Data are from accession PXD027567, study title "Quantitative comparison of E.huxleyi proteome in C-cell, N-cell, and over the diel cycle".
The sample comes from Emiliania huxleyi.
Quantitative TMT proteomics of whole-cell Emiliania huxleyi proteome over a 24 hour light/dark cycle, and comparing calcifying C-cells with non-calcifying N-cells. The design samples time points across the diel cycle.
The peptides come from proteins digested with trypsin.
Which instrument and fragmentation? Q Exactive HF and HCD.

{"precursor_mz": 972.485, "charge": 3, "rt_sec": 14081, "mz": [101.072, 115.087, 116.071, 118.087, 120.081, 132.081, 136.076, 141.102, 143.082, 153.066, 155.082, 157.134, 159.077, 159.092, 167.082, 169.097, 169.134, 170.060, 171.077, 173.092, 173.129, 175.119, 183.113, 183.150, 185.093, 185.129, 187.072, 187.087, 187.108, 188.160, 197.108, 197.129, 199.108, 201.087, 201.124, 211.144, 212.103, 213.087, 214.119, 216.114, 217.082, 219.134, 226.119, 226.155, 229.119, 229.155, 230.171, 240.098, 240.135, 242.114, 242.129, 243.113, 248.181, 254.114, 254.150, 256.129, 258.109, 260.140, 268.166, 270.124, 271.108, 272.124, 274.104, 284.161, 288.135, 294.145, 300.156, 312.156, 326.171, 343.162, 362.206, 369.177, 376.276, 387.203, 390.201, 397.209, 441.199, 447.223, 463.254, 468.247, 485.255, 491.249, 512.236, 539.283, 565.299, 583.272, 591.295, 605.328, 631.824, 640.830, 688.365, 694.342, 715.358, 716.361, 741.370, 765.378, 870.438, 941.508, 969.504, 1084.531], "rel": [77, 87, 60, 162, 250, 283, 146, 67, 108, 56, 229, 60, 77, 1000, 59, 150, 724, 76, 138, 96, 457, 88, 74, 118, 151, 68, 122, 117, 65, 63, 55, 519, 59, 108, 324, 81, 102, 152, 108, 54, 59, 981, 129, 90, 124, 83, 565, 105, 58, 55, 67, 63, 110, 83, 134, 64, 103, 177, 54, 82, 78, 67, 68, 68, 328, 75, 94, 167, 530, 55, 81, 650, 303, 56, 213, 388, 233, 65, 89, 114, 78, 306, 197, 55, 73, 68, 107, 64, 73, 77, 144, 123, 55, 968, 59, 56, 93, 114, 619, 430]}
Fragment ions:
118.09: y1
219.13: y2
765.38: y7
390.20: b1
491.25: b2
716.36: b4
870.44: b6
969.50: b7
1084.53: b8
201.12: y2-H2O
387.20: y3-H2O
362.21: a1
463.25: a2
688.37: a4
941.51: a7
214.12: internal AAA
240.10: internal AGE-H2O
254.15: internal PGV
258.11: internal AGE
272.12: internal GVD
274.10: internal GES
300.16: internal VEA
312.16: internal VDP
326.17: internal PVE
343.16: internal EAAA
369.18: internal PGVD
397.21: internal PVEA
441.20: internal DPVE
468.25: internal PVEAA
539.28: internal PVEAAA
565.30: internal PGVDPV
101.07: imm(Q)
159.09: imm(W)
230.17: tag ion
What it could be: {"[TMT6plex]-C[Carbamidomethyl]TPQPGVDPVEAAAALAGESSTATWTV": "very likely, 90%"}
Chemical formula: C123[13C]4H200N31[15N]O44S; Calculated mass: 2914.4221 Da; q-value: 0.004; Taxon: Emiliania huxleyi; Peptide ends: one end was not made by the enzyme